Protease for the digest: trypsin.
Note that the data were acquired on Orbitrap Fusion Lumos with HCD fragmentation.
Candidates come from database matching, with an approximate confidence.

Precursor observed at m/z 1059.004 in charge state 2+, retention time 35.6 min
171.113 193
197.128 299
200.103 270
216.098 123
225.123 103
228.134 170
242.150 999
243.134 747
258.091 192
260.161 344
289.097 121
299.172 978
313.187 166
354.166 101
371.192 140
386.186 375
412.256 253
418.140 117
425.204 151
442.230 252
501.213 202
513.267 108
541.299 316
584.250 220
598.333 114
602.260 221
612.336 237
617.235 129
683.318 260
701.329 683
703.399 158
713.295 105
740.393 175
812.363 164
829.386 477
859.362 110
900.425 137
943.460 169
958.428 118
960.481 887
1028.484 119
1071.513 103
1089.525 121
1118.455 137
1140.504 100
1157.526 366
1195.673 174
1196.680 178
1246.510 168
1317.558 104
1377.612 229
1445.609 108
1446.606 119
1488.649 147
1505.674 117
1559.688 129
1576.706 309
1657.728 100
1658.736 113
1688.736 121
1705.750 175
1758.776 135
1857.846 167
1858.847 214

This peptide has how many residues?
18 residues long.

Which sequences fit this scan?
VAQLEAQC[Carbamidomethyl]QEPC[Carbamidomethyl]KDTVQI
ID confidence: 99%
Next best: none in contention

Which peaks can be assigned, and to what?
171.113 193 b2
197.128 299 ?
200.103 270 internal-AQ
216.098 123 ?
225.123 103 ?
228.134 170 internal-VQ
242.150 999 y2-H2O
243.134 747 y2-NH3
258.091 192 internal-PC[Carbamidomethyl]
260.161 344 y2
289.097 121 internal-QC[Carbamidomethyl]
299.172 978 b3
313.187 166 internal-AQL
354.166 101 ?
371.192 140 internal-QLE
386.186 375 internal-PC[Carbamidomethyl]K
412.256 253 b4
418.140 117 internal-C[Carbamidomethyl]QE
425.204 151 ?
442.230 252 internal-AQLE
501.213 202 internal-PC[Carbamidomethyl]KD
513.267 108 ?
541.299 316 b5
584.250 220 ?
598.333 114 ?
602.260 221 internal-PC[Carbamidomethyl]KDT
612.336 237 b6
617.235 129 ?
683.318 260 ?
701.329 683 internal-PC[Carbamidomethyl]KDTV
703.399 158 y6
713.295 105 ?
740.393 175 b7
812.363 164 ?
829.386 477 ?
859.362 110 ?
900.425 137 b8
943.460 169 y8-NH3
958.428 118 ?
960.481 887 y8
1028.484 119 b9
1071.513 103 y9-H2O
1089.525 121 y9
1118.455 137 ?
1140.504 100 b10-NH3
1157.526 366 b10
1195.673 174 ?
1196.680 178 ?
1246.510 168 ?
1317.558 104 ?
1377.612 229 y11
1445.609 108 ?
1446.606 119 ?
1488.649 147 y12-NH3
1505.674 117 y12
1559.688 129 y13-NH3
1576.706 309 y13
1657.728 100 b14
1658.736 113 b14 13C
1688.736 121 y14-NH3
1705.750 175 y14
1758.776 135 b15
1857.846 167 b16
1858.847 214 b16 13C

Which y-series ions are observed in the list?
y2, y6, y8, y9, y11, y12, y13 and y14.

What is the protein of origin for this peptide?
Fibrinogen gamma chain (FGG, P02679), residues 154 to 171.

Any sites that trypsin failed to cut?
Yes; the enzyme missed 1, after K13.

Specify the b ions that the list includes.
b2, b3, b4, b5, b6, b7, b8, b9, b10, b14, b15 and b16.